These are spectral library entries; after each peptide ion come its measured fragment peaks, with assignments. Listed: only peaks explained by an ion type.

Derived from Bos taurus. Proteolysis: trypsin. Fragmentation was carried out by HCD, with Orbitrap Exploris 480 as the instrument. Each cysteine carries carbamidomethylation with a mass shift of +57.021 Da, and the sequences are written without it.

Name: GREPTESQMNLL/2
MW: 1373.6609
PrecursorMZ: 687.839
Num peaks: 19
112.087 15 imm(R-NH3)
245.186 31 y2
343.172 13 b3
434.201 18 b8-H2O^2
500.215 12 b9-NH3^2
508.724 15 b9^2
541.272 15 b5
622.290 30 b11^2
670.316 67 b6
679.330 14 precursor-NH3^2
739.336 16 b7-H2O
757.346 29 b7
857.411 25 a8
867.387 16 b8-H2O
885.406 93 b8
988.449 36 a9
1016.445 47 b9
1102.497 21 a10
1130.489 100 b10
Certainty: 99%